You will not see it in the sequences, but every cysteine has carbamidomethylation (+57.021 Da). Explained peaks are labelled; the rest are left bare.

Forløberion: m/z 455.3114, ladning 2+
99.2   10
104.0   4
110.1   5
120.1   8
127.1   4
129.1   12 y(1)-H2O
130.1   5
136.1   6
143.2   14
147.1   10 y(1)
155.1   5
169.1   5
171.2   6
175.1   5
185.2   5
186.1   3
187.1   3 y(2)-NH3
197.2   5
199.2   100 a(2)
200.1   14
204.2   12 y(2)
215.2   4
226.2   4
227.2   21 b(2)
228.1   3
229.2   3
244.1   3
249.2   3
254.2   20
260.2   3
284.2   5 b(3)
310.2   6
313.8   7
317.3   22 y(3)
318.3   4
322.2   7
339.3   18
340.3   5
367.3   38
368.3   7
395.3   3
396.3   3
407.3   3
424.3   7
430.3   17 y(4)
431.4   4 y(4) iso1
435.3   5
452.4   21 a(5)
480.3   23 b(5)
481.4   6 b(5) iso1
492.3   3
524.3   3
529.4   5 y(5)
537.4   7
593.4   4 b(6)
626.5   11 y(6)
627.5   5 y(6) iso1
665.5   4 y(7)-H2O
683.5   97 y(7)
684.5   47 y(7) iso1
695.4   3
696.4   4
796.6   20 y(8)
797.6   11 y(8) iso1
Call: IIGPVLIGK 99%
PTMs: none
Calculated monoisotopic mass: 908.6059 Da
Cleavages seen: 8 of 8
Protein: Glucose-1-phosphate thymidyltransferase (Nmar_0124, A9A1Q3)
Position in protein: 268-276
Precursor neutral mass: 908.608 Da

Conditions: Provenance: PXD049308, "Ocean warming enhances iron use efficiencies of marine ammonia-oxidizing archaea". Species sampled: Nitrosopumilus maritimus SCM1. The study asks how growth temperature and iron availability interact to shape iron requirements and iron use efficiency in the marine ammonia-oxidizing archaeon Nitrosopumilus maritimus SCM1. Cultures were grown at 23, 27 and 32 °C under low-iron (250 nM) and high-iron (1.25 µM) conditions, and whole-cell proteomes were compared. Sample conditions: strain: SCM1; material: whole cells; medium: trace metal clean medium with 1 mM ammonia. The digestion used trypsin. Spectra were acquired on Orbitrap Fusion. Fragment m/z values are accurate only to about 0.5.